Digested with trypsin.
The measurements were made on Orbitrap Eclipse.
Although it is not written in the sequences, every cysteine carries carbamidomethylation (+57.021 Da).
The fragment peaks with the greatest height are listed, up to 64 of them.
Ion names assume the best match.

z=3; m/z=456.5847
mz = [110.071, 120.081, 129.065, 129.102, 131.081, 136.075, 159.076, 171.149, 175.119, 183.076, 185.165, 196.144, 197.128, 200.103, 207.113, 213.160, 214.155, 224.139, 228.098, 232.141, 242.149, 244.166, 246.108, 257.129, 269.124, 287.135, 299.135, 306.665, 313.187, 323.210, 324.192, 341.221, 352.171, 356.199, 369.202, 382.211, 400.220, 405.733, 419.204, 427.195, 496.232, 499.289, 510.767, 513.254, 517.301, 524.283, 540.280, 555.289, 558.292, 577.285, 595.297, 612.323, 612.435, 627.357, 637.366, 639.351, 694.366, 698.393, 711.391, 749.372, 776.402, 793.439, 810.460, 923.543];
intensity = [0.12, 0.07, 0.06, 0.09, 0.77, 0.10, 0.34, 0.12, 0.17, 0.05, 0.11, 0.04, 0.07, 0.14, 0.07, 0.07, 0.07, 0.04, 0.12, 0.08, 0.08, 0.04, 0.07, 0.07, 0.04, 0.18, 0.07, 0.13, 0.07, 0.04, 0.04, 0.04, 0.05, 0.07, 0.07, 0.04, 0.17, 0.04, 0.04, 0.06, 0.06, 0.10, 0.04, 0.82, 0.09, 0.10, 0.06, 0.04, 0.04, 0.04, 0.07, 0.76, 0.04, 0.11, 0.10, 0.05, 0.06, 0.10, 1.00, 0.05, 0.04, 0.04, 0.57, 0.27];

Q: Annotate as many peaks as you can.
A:
- y1 +R, 175.12
- y2 +G, 232.14
- y3 +H, 369.20
- y5 +GS, 513.25
- y5^2+, 257.13
- y6 +V, 612.32
- y6^2+, 306.67
- y7 +V, 711.39
- y7^2+, 356.20
- y8 +V, 810.46
- y8^2+, 405.73
- y9 +L, 923.54
- b2 +SA, 159.08
- b3 +S, 246.11
- b6 +AQL, 558.29
- y3-NH3, 352.17
- y5-NH3, 496.23
- y6-NH3, 595.30
- y7-NH3, 694.37
- y8-NH3, 793.44
- y10-H2O^2+, 517.30
- b3-H2O, 228.10
- b4-H2O, 299.14
- b5-H2O, 427.20
- b6-H2O, 540.28
- b7-H2O, 639.35
- a2, 131.08
- LV-CO internal, 185.17
- AQ internal, 200.10
- LV internal, 213.16
- QL-CO internal, 214.16
- QL internal, 242.15
- SAQ-H2O internal, 269.12
- SAQ internal, 287.14
- AQL internal, 313.19
- QLV internal, 341.22
- SAQL internal, 400.22
- immonium H, 110.07

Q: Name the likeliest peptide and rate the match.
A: SASAQLVVVGSHGR
Confidence: secure, 99%